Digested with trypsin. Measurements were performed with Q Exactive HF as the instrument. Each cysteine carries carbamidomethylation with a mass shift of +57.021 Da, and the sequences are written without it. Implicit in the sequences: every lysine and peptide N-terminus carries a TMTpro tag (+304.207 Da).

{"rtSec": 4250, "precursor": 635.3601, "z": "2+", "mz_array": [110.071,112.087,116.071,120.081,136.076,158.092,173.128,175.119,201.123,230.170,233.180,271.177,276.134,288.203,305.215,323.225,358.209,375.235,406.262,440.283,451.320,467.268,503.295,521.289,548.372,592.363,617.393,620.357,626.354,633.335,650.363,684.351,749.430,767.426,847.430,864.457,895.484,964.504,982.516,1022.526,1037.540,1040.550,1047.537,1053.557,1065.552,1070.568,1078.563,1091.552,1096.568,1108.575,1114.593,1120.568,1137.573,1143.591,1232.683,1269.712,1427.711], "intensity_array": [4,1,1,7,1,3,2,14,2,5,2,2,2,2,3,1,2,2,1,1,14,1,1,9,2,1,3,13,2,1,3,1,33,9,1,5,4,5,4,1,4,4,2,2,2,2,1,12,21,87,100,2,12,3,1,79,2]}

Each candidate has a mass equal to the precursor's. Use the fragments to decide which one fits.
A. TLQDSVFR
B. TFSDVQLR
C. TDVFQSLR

It's C: TDVFQSLR.

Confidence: confident
Ions assigned:
- 175.119: y1
- 288.203: y2
- 375.235: y3
- 503.295: y4
- 650.363: y5
- 749.430: y6
- 864.457: y7
- 406.262: b1
- 521.289: b2
- 620.357: b3
- 767.426: b4
- 895.484: b5
- 982.516: b6
- 158.092: y1-NH3
- 271.177: y2-NH3
- 358.209: y3-NH3
- 633.335: y5-NH3
- 847.430: y7-NH3
- 964.504: b6-H2O
- 592.363: a3
- 626.354: p-H2O++
- 1269.712: p
- 112.087: R-NH3 immonium
- 120.081: F immonium
- 305.215: whole tag